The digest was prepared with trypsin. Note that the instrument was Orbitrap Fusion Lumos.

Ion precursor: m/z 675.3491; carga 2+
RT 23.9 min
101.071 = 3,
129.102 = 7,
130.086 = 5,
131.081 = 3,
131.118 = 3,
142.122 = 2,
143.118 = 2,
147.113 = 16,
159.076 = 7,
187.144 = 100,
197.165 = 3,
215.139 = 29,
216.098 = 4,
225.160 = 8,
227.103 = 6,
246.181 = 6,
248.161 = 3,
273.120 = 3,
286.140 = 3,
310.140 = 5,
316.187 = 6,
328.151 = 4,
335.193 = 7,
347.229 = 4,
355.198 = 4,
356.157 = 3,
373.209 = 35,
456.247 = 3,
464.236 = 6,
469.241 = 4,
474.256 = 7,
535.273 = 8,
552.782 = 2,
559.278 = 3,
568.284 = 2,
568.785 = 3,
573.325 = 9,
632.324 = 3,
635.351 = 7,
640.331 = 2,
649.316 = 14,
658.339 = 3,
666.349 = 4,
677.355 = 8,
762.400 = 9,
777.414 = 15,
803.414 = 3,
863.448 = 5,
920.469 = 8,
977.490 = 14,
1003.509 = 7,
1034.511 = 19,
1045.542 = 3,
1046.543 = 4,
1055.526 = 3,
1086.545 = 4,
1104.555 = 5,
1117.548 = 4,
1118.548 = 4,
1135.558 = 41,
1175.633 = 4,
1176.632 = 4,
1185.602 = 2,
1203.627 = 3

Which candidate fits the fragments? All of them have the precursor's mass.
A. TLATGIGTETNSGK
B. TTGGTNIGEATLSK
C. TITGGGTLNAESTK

(C)
Matched b and y fragment ions: 4 for A, 2 for B and 16 for C.

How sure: secure, 99%
Fragment annotation:
147.11,y1
248.16,y2
335.19,y3
464.24,y4
535.27,y5
649.32,y6
762.40,y7
863.45,y8
920.47,y9
977.49,y10
1034.51,y11
1135.56,y12
568.28,y12++
215.14,b2
316.19,b3
373.21,b4
129.10,y1-H2O
130.09,y1-NH3
1117.55,y12-H2O
559.28,y12-H2O++
355.20,b4-H2O
469.24,b6-H2O
187.14,a2
666.35,p-H2O++
131.08,internal-TG-CO
159.08,internal-TG
216.10,internal-TGG
273.12,internal-TGGG
1118.55,y12-H2O 13C